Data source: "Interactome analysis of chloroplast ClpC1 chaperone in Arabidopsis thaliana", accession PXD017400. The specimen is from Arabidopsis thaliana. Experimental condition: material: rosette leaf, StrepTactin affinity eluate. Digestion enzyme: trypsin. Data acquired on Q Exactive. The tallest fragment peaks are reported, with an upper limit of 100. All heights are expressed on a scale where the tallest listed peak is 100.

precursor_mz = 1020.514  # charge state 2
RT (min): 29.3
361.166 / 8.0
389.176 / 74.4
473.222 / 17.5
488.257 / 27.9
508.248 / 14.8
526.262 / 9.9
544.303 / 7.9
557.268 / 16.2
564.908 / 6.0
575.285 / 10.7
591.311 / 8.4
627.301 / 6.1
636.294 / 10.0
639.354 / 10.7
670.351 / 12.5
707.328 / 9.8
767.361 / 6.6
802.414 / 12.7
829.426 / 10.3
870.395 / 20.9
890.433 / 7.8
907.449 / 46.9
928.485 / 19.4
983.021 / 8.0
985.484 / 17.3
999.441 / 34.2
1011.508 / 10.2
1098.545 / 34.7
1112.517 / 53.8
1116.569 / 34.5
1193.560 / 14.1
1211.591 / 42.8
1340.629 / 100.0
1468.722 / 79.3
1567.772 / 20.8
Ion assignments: 473.222 [b4], 636.294 [y6], 707.328 [y7], 829.426 [b7], 870.395 [y8], 928.485 [b8], 999.441 [y9], 1011.508 [p-H2O++], 1112.517 [y10], 1193.560 [y11-H2O], 1211.591 [y11], 1340.629 [y12], 1468.722 [y13], 1567.772 [y14]
Ranked matches:
1) TLEEVKEVLEYASGSETR - 99%
Chemical formula: C87H142N22O34; Calculated mass: 2039.0059 Da; Explained intensity: 54%; Backbone bonds with an ion: 9 of 17; Neutral mass: 2039.013 Da